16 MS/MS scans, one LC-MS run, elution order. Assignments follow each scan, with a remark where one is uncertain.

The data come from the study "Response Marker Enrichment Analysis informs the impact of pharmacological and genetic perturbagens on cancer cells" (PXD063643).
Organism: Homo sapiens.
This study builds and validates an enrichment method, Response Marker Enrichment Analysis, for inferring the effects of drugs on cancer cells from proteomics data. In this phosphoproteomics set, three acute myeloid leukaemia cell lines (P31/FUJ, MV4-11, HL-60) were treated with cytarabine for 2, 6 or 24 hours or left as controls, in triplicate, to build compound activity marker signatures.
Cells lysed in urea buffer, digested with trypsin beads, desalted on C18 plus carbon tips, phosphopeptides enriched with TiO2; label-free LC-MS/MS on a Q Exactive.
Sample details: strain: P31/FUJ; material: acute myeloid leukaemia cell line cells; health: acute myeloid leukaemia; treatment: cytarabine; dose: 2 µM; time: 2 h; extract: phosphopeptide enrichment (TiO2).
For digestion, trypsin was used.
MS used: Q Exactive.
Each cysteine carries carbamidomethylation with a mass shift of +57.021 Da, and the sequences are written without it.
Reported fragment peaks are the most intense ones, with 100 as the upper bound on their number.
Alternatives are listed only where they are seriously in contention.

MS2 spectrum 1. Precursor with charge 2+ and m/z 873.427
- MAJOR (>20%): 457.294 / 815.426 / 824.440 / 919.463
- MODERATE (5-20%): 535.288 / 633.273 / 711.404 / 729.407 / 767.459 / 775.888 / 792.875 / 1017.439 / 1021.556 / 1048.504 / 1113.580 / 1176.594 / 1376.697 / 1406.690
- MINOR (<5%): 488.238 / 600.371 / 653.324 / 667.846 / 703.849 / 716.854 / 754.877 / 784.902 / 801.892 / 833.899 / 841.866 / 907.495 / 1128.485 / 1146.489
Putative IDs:
#1 LKTEKEPDATPPS(ph)PR (99%)
Intensity explained: 68% | Backbone bonds with an ion: 3 of 14 | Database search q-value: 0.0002 | Order not fixed by the main ion series: L1-K5, P7-T10, P11-R15
Labelled peaks: 824.440 -> parent-H3PO4++, 919.463 -> y9-H3PO4, 1048.504 -> y10-H3PO4, 1017.439 -> y9, 711.404 -> b6-H2O, 1376.697 -> b13-H3PO4, 1406.690 -> y13-H3PO4, 1113.580 -> b10, 729.407 -> b6, 633.273 -> y5, 1176.594 -> y11-H3PO4, 600.371 -> b5, 1146.489 -> y10, 488.238 -> TEKE internal, 703.849 -> y13-H3PO4++, 1128.485 -> y10-H2O, 653.324 -> y12-H3PO4++

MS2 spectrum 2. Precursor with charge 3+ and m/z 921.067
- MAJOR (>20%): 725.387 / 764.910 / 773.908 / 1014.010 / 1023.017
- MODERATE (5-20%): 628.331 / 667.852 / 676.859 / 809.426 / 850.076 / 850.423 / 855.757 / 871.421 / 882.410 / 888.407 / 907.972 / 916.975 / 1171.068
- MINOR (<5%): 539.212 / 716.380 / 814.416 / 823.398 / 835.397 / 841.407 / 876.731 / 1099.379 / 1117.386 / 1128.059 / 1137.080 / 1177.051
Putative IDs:
#1 S(ph)HSGTS(ph)PDNTAPPPPPPRPQPSHSR (50%)
#2 SHS(ph)GTS(ph)PDNTAPPPPPPRPQPSHSR (15%)
#3 S(ph)HS(ph)GTSPDNTAPPPPPPRPQPSHSR (10%)
#4 something else (25%)
The fragments leave the site open.
Labelled peaks (top candidate): 773.908 -> y14++, 1023.017 -> y19++, 764.910 -> y14-H2O++, 725.387 -> y13++, 1014.010 -> y19-H2O++, 888.407 -> parent-H3PO4+++, 676.859 -> y12++, 809.426 -> y15++, 907.972 -> y17-H2O++, 916.975 -> y17++, 628.331 -> y11++, 667.852 -> y12-H2O++, 1177.051 -> y22-NH3++, 1117.386 -> b11-H3PO4, 716.380 -> y13-H2O++

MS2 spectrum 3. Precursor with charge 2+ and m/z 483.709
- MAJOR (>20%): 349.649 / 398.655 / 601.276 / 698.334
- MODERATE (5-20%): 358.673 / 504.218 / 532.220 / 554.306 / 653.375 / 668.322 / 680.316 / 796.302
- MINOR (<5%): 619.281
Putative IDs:
#1 GLPPS(ph)MER (95%)
Intensity explained: 74% | Backbone bonds with an ion: 2 of 7 | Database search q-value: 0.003 | Order not fixed by the main ion series: G1-L2, P3-S5, M6-R8
Labelled peaks: 601.276 -> y5-H3PO4, 398.655 -> y6++, 698.334 -> y6-H3PO4, 504.218 -> y4-H3PO4, 532.220 -> b5, 796.302 -> y6

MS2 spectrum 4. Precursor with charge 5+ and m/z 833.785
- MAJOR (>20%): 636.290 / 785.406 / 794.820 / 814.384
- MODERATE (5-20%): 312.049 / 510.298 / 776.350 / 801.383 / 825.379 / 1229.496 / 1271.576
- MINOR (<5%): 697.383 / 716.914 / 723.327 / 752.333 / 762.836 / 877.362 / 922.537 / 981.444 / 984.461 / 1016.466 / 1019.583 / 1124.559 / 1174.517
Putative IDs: unknown

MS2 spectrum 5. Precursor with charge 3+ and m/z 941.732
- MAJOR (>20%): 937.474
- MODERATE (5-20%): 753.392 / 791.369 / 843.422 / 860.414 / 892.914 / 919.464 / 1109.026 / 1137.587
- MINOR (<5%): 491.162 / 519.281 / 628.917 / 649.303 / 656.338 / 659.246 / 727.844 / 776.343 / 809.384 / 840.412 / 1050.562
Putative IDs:
#1 GECSGPATVNNSS(ph)DTESIPSPHTEAAK (30%)
#2 GECSGPATVNNS(ph)SDTESIPSPHTEAAK (30%)
#3 GECSGPAT(ph)VNNSSDTESIPSPHTEAAK (15%)
#4 GECSGPATVNNSSDT(ph)ESIPSPHTEAAK (10%)
#5 something else (15%)
The fragments leave the site open.
Labelled peaks (top candidate): 937.474 -> y9, 753.392 -> y7, 1137.587 -> y11, 919.464 -> y9-H2O, 840.412 -> y8, 519.281 -> y5, 1050.562 -> y10, 491.162 -> b5, 656.338 -> y6, 659.246 -> b7

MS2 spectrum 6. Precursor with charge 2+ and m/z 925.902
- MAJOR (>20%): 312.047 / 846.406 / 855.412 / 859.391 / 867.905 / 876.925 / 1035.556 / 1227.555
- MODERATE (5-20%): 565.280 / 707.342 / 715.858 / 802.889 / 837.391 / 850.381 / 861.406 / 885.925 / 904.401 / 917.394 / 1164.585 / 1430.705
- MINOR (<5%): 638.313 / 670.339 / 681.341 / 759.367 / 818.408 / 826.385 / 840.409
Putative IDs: unassigned

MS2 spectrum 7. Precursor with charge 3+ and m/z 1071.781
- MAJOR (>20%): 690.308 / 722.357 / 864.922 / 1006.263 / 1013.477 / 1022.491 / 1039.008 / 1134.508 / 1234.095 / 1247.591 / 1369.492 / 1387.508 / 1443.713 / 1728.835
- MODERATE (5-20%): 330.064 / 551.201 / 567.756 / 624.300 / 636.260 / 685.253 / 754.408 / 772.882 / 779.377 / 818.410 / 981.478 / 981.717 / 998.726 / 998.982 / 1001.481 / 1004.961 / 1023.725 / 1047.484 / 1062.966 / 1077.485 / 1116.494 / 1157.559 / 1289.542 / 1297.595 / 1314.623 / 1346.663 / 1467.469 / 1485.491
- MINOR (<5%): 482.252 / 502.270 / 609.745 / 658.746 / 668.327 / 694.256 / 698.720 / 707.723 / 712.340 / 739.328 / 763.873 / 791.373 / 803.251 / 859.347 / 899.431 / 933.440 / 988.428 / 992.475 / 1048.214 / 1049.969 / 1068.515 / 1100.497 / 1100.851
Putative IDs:
#1 S(ph)HMSGS(ph)PGPGGSNTAPSTPVIGGSDKPGMEEK (55%)
#2 SHMS(ph)GS(ph)PGPGGSNTAPSTPVIGGSDKPGMEEK (15%)
#3 S(ph)HMS(ph)GSPGPGGSNTAPSTPVIGGSDKPGMEEK (15%)
#4 something else (15%)
The fragments leave the site open.
Labelled peaks (top candidate): 1443.713 -> y14, 1134.508 -> y11, 1728.835 -> y17, 1247.591 -> y12, 1234.095 -> y26++, 722.357 -> y14++, 864.922 -> y17++, 690.308 -> y6, 1387.508 -> b15-H3PO4, 1467.469 -> b15-H2O, 818.410 -> y7, 1077.485 -> y10, 624.300 -> y12++, 998.982 -> y20-H2O++, 772.882 -> y15++, 1346.663 -> y13, 551.201 -> b12-H3PO4++, 1116.494 -> y11-H2O, 1485.491 -> b15, 567.756 -> y11++, 694.256 -> b15-H3PO4++, 803.251 -> b8-H3PO4, 763.873 -> y15-H2O++, 933.440 -> y8, 698.720 -> b14-H2O++, 707.723 -> b14++, 658.746 -> b14-H3PO4++

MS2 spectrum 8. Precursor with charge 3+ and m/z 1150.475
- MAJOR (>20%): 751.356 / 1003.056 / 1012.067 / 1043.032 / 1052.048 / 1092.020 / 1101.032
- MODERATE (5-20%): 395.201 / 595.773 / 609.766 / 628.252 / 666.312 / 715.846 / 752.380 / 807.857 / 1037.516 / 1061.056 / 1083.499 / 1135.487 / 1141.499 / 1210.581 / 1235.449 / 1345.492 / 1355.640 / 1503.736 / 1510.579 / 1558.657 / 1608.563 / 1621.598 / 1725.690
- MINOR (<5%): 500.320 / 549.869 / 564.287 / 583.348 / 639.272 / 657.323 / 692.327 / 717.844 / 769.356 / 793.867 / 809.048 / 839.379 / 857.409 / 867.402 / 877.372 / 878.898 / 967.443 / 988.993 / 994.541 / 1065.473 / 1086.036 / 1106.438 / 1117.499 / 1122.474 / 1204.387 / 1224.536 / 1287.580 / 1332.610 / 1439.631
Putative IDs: no reliable match

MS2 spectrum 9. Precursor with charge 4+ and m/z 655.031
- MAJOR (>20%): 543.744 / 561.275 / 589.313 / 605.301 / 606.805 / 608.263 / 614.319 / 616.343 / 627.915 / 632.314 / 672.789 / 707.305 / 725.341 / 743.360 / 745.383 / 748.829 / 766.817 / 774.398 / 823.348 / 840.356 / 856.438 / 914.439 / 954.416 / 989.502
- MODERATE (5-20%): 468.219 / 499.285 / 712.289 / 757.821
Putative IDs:
#1 SKDHFGLEGDEESTMLEDSVS(ph)PK (70%)
#2 SKDHFGLEGDEESTMLEDS(ph)VSPK (20%)
The fragments leave the site open.
Labelled peaks (top candidate): 823.348 -> b15-H2O++, 672.789 -> b12++, 743.360 -> y7-H3PO4, 614.319 -> y6-H3PO4, 856.438 -> y8-H3PO4, 954.416 -> y8, 707.305 -> b13-H2O++, 543.744 -> b10++, 608.263 -> b11++, 766.817 -> b14++, 914.439 -> b8, 757.821 -> b14-H2O++, 499.285 -> y5-H3PO4, 712.289 -> y6, 468.219 -> b4

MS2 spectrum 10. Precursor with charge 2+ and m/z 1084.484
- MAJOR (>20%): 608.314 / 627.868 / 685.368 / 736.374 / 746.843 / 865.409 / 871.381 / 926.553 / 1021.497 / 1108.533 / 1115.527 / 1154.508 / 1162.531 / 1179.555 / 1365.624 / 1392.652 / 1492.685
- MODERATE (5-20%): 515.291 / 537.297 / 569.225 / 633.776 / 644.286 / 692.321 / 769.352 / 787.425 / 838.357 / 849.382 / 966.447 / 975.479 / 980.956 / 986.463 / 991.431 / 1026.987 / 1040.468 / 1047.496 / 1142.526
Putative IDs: not identified

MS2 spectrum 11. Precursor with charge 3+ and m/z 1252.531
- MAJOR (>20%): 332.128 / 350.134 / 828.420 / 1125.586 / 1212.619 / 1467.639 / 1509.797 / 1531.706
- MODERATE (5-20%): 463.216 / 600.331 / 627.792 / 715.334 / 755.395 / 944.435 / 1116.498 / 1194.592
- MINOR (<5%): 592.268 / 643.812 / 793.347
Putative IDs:
#1 DSFIENSSSNCTSGSS(ph)KPNS(ph)PSISPSILSNTEHK (10%)
#2 DSFIENSSS(ph)NCTSGSSKPNS(ph)PSISPSILSNTEHK (10%)
#3 DSFIENSS(ph)SNCTSGSSKPNS(ph)PSISPSILSNTEHK (10%)
#4 DSFIENSSSNCTS(ph)GSSKPNS(ph)PSISPSILSNTEHK (10%)
#5 something else (60%)
The fragments leave the site open.
Labelled peaks (top candidate): 1212.619 -> y11, 1125.586 -> y10, 1509.797 -> y14, 332.128 -> b3-H2O, 350.134 -> b3, 828.420 -> y7, 715.334 -> y6, 463.216 -> b4, 944.435 -> y17++, 755.395 -> y14++

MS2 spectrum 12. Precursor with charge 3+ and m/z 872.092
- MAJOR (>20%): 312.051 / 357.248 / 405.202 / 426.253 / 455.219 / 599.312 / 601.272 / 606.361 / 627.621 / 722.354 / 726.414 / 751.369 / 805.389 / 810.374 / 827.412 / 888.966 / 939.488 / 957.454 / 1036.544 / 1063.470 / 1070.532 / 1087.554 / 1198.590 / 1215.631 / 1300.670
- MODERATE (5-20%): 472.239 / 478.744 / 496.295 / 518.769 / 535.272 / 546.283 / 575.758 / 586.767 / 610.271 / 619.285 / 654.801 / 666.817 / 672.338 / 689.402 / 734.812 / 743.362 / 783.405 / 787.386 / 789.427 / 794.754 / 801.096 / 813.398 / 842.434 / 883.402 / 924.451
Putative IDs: unidentified

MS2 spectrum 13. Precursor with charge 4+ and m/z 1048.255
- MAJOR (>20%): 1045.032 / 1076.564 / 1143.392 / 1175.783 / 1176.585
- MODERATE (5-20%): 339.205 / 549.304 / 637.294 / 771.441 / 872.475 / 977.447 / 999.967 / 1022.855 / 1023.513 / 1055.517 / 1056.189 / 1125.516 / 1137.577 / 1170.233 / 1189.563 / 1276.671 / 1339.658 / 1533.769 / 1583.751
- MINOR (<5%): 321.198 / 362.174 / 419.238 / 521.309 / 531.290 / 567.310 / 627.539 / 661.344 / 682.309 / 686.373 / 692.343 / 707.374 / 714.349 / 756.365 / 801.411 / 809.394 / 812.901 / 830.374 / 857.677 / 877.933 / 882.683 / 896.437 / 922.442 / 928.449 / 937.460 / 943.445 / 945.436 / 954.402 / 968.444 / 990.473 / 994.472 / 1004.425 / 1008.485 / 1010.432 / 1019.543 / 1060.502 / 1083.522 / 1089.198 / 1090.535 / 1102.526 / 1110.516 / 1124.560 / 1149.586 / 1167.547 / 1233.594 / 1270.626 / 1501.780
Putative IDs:
#1 TVSS(ph)PIPYTPSPSSSRPIS(ph)PGLSYASHTVGFTPPTSLTR (40%)
#2 TVSSPIPYT(ph)PSPSSSRPIS(ph)PGLSYASHTVGFTPPTSLTR (10%)
#3 TVS(ph)SPIPYTPSPSSSRPIS(ph)PGLSYASHTVGFTPPTSLTR (10%)
#4 T(ph)VSSPIPYTPSPSSSRPIS(ph)PGLSYASHTVGFTPPTSLTR (10%)
#5 something else (30%)
The fragments leave the site open.
Labelled peaks (top candidate): 1076.564 -> y10, 1045.032 -> y20++, 1533.769 -> y30-H3PO4++, 1055.517 -> y30+++, 1276.671 -> y12, 771.441 -> y7, 872.475 -> y8, 1089.198 -> y31+++, 1233.594 -> y23++, 1019.543 -> y9, 567.310 -> b6-H3PO4, 707.374 -> y13++

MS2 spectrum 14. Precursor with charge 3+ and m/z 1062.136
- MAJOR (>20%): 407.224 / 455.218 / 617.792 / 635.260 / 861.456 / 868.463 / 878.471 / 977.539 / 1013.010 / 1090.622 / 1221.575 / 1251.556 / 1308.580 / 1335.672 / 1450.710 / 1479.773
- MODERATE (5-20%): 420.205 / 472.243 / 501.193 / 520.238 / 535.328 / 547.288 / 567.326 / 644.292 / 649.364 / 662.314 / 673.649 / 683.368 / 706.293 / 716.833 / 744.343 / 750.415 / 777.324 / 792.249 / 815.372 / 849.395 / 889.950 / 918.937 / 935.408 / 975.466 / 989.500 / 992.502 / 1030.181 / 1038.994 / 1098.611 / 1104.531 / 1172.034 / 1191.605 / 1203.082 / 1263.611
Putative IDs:
#1 QTLELCT(ph)FEEGSQMDNMLVQTNKPYK (80%)
#2 QTLELCTFEEGS(ph)QMDNMLVQTNKPYK (10%)
The fragments leave the site open.
Labelled peaks (top candidate): 878.471 -> y7, 1090.622 -> y9, 1251.556 -> y21-H3PO4++, 455.218 -> b4-NH3, 407.224 -> y3, 861.456 -> y7-NH3, 1450.710 -> y12, 977.539 -> y8, 975.466 -> b8-H3PO4, 750.415 -> y6, 918.937 -> y16-NH3++, 649.364 -> y5, 535.328 -> y4, 472.243 -> b4

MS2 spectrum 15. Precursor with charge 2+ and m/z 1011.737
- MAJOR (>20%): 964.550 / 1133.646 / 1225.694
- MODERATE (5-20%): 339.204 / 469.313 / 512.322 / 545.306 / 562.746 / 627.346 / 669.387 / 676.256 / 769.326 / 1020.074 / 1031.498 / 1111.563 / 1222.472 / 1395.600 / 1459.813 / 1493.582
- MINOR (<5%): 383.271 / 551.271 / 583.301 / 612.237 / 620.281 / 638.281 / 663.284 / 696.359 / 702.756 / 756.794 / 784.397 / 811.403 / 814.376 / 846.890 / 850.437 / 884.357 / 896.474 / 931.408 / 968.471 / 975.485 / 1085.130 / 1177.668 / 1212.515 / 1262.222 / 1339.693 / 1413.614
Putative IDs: no reliable match

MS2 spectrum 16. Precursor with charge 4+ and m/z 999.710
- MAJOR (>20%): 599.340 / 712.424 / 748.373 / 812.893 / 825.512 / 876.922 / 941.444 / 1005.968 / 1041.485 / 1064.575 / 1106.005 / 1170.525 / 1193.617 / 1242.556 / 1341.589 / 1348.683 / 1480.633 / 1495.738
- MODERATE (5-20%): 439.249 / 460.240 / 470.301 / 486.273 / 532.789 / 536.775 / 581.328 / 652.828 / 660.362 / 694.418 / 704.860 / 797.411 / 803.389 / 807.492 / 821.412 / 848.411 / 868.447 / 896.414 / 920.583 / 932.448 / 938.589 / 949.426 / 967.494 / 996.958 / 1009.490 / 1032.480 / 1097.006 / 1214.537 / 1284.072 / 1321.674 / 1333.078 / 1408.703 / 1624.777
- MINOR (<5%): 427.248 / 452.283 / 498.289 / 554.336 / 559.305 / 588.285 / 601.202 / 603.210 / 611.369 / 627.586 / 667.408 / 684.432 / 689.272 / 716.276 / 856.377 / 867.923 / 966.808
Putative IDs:
#1 LLTAAELLLDYDT(ph)GSEEAEEGAESSQEPVAHTVSEPK (70%)
#2 LLTAAELLLDYDTGS(ph)EEAEEGAESSQEPVAHTVSEPK (20%)
The fragments leave the site open.
Labelled peaks (top candidate): 1064.575 -> y10, 876.922 -> y17++, 1041.485 -> y20++, 941.444 -> y18++, 1005.968 -> y19++, 1341.589 -> y26-H3PO4++, 1106.005 -> y21++, 1170.525 -> y22++, 1495.738 -> y14, 712.424 -> b7, 748.373 -> y14++, 825.512 -> b8, 1193.617 -> y11, 1242.556 -> y24++, 599.340 -> b6, 1480.633 -> y28-H3PO4++, 812.893 -> y15++, 581.328 -> b6-H2O, 868.447 -> y8, 1284.072 -> y25-H3PO4++, 694.418 -> b7-H2O, 532.789 -> y10++, 1624.777 -> y15, 807.492 -> b8-H2O, 1408.703 -> y13, 932.448 -> y18-H2O++, 797.411 -> y7, 848.411 -> y16++, 704.860 -> y13++, 938.589 -> b9, 660.362 -> y6, 1097.006 -> y21-H2O++, 996.958 -> y19-H2O++, 1032.480 -> y20-H2O++, 460.240 -> y4, 1321.674 -> y12, 652.828 -> y12-NH3++, 920.583 -> b9-H2O, 470.301 -> b5, 559.305 -> y5, 867.923 -> y17-H2O++, 452.283 -> b5-H2O, 684.432 -> a7